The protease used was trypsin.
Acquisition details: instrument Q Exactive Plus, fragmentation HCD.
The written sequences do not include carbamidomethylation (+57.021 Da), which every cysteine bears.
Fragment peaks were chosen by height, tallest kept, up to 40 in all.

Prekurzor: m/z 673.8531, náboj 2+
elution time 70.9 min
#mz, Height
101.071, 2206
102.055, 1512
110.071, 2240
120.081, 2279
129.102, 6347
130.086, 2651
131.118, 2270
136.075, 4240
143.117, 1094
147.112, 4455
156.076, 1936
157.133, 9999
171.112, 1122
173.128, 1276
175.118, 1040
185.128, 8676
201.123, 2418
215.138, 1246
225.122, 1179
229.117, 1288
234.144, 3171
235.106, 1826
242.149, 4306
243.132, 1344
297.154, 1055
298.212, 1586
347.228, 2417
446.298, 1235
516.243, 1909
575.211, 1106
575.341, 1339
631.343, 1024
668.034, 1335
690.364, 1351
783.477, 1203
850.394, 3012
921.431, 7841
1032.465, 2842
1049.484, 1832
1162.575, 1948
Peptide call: AILQACDEVLSK [0.99]
Modified residues: only the fixed ones; Mass error: +0.4 ppm; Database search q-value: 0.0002; Neutral mass: 1345.692 Da
Peaks accounted for:
ion	m/z
a2	157.133
b2	185.128
y8	921.431
y1-H2O	129.102
y1	147.112
internal LQ	242.149
y2	234.144
y7	850.394
y9-NH3	1032.465
y1-NH3	130.086
internal LS	201.123
y3	347.228
immonium Q	101.071
y10	1162.575
y9-H2O^2	516.243
y9	1049.484
b3	298.212
immonium E	102.055
y6	690.364
y5	575.341
internal EV	229.117
internal LS-CO	173.128
y4	446.298